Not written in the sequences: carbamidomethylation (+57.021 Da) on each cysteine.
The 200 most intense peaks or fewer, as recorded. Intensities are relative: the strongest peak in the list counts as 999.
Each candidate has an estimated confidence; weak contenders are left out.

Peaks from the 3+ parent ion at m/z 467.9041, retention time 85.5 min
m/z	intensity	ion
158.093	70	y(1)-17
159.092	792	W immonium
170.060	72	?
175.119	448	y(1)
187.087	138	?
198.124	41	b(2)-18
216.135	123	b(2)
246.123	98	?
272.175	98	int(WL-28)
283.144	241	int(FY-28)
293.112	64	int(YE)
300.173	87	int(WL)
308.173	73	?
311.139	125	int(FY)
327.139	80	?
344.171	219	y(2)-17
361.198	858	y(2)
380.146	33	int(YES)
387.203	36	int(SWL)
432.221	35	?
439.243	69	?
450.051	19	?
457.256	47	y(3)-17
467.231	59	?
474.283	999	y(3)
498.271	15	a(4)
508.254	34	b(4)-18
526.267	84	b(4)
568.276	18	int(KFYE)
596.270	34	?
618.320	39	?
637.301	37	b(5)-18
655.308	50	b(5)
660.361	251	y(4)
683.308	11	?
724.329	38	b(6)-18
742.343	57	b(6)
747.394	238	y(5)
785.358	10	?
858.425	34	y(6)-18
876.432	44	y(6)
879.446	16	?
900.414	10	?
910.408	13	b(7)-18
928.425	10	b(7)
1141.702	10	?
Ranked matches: {"SKFYESWLWR": "firm, 99%"}
PTMs: none; Theoretical neutral mass: 1400.6877 Da; Precursor error: +2.0 ppm; Protein match: Venom factor isoform X1 (LOC106592053, A0ABM3DZ83); Position in protein: 866-875; Measured neutral mass: 1400.690 Da; Order taken from the database: S1-K2, F3-Y4

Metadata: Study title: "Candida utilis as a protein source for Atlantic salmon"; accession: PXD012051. Source species: Salmo salar. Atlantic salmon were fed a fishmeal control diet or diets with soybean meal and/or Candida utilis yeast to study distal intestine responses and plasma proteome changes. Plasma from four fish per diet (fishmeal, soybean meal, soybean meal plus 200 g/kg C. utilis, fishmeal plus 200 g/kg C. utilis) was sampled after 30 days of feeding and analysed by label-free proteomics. Sample details: material: blood plasma. The proteins had been digested by trypsin. The mass spectrometer used for acquisition was Q Exactive.